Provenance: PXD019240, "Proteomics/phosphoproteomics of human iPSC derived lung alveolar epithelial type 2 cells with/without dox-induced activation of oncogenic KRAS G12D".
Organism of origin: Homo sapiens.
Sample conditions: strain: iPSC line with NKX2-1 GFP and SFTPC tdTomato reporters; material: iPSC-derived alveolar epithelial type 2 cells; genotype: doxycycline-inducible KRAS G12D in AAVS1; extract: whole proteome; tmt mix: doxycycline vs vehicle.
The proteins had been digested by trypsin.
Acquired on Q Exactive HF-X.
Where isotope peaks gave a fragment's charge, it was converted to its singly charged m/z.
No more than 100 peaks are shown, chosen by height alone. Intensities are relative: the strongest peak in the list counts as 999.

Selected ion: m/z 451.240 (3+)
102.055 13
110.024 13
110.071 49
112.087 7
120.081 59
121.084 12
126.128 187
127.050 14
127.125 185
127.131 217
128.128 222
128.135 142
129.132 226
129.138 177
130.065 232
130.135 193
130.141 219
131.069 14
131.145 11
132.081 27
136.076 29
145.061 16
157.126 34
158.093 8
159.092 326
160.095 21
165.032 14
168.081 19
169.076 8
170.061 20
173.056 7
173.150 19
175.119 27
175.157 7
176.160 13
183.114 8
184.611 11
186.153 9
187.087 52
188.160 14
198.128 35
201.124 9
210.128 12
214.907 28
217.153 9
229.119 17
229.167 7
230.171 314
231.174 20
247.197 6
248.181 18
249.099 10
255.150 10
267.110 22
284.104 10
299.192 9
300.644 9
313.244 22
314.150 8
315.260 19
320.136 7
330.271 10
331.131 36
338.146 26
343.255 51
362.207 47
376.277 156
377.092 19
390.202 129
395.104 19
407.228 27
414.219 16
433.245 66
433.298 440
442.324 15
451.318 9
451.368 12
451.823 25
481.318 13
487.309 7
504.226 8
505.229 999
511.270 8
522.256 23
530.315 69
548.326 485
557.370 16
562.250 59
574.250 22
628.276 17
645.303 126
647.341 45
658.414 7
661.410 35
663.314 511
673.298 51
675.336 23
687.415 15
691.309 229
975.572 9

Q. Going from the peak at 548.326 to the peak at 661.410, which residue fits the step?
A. The residue mass of leucine or isoleucine (L/I) is 113.084, which matches the gap of 113.084.

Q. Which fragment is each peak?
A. y1 +K[TMT6plex] at 376.277, y2 +G at 433.298, y2(2+) at 217.153, y3 +D at 548.326, y4 +L at 661.410, b1 +[TMT6plex]-C[Carbamidomethyl] at 390.202, b2 +D at 505.229, b3 +W at 691.309, y3-H2O at 530.315, b3-H2O at 673.298, a1 at 362.207, a3 at 663.314, internal DG-CO at 145.061, internal DG at 173.056, internal LD-CO at 201.124, internal LD at 229.119, Imm-W at 159.092, whole tag at 230.171, reporter at 126.128, reporter at 127.125, reporter at 127.131, reporter at 128.128, reporter at 128.135, reporter at 129.132, reporter at 129.138, reporter at 130.135, reporter at 130.141, reporter at 131.145, Imm-W 13C at 160.095, whole tag 13C at 231.174

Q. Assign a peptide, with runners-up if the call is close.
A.
1. [TMT6plex]-C[Carbamidomethyl]DWLDGK[TMT6plex] (very strong, 99%)

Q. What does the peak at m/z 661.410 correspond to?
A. m/z 661.410 corresponds to y4, i.e. the last 4 residues (LDGK), charge 1+.

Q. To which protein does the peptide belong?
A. Peptidyl-prolyl cis-trans isomerase H (PPIH, O43447), residues 131 to 137.

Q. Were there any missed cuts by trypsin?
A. No missed sites.